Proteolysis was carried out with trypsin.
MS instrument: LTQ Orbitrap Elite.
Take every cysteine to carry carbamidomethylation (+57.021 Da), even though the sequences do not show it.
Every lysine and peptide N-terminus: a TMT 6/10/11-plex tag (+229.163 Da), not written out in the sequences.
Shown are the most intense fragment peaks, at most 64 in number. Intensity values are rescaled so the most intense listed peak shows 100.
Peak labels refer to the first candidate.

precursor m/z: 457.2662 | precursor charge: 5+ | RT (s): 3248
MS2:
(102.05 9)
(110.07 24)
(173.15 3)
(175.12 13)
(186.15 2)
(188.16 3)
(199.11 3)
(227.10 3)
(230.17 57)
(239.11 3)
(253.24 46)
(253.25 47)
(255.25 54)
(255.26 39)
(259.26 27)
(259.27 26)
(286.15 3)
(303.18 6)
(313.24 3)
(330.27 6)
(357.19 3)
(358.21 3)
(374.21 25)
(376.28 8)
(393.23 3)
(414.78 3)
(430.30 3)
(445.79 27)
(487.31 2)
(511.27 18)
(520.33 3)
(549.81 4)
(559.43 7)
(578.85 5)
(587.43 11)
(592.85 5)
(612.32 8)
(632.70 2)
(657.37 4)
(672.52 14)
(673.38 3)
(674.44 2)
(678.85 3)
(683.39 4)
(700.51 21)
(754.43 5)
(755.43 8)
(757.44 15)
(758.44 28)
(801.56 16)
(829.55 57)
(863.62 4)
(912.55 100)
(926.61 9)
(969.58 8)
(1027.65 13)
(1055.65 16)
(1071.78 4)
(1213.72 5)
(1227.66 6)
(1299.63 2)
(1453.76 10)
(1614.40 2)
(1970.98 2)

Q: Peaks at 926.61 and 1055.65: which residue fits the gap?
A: The residue matching the gap of 129.04 is glutamate (E), residue mass 129.04.

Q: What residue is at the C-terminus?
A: R, arginine.

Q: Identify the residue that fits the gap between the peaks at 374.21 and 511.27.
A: The observed gap, 137.06, agrees with the residue mass of histidine (H), 137.06.

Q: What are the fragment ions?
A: 175.12 y1, 303.18 y2, 374.21 y3, 511.27 y4, 612.32 y5, 969.58 y6, 549.81 y7^2, 1227.66 y8, 678.85 y9^2, 1453.76 y10, 587.43 b1, 700.51 b2, 829.55 b3, 926.61 b4, 1055.65 b5, 592.85 b6^2, 657.37 b7^2, 286.15 y2-17, 357.19 y3-17, 559.43 a1, 672.52 a2, 801.56 a3, 1027.65 a5, 102.05 immonium E, 110.07 immonium H, 230.17 whole tag

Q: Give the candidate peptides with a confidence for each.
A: KIEPEEEKTHAQR
ID confidence: 0.99